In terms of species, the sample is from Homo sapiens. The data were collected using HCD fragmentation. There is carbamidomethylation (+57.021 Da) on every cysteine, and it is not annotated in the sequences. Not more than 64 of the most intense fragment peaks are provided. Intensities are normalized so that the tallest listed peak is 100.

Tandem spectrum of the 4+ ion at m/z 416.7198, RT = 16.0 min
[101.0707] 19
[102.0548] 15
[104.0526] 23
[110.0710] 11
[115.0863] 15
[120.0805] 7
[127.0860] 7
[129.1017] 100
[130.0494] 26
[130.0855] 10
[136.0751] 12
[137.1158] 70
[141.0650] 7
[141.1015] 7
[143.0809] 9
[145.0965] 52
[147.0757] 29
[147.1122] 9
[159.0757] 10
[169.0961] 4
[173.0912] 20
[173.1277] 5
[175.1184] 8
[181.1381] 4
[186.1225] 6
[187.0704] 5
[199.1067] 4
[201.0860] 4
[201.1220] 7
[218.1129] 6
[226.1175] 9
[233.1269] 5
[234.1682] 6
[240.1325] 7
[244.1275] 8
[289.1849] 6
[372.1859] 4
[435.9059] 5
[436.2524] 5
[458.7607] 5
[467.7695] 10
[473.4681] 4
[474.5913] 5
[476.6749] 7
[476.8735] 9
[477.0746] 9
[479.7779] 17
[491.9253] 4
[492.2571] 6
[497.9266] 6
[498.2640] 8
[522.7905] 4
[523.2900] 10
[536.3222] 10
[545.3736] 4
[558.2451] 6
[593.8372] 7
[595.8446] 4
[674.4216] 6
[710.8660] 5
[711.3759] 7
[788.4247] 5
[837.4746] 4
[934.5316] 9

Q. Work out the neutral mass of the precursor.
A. Using (m/z − 1.00728) × 4, the mass is 1662.850 Da.

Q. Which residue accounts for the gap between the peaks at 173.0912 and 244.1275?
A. The residue matching the gap of 71.0363 is alanine (A), residue mass 71.0371.

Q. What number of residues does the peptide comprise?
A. Residues: 15.

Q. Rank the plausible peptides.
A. {"TAADDKQPYEKKAAK": "99%"}

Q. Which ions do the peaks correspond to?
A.
ion	m/z
y_1-H2O	129.1017
y_3(2+)	145.0965
b_2	173.0912
Imm-Q	101.0707
Imm-E	102.0548
Imm-Y	136.0751
y_8(2+)	467.7695
y_9-NH3(2+)	523.2900
y_1-NH3	130.0855
y_8	934.5316
y_1	147.1122
b_3-H2O	226.1175
y_13(3+) iso1	498.2640
b_3	244.1275
y_2-NH3	201.1220
y_6	674.4216
y_3	289.1849
y_13(3+)	497.9266
y_12(2+)	710.8660
y_11(3+)	435.9059
y_8-H2O(2+)	458.7607
y_5	545.3736
y_10(2+)	595.8446
y_9-H2O(2+)	522.7905
int DKQ	372.1859
y_7	837.4746

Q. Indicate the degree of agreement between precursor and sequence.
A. Taking 416.7217 as the calculated m/z, the error equals -4.6 ppm.

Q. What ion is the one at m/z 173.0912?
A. The identity of the m/z 173.0912 peak is b_2: the first 2 residues (TA), charge 1+.

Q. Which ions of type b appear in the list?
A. b2 and b3.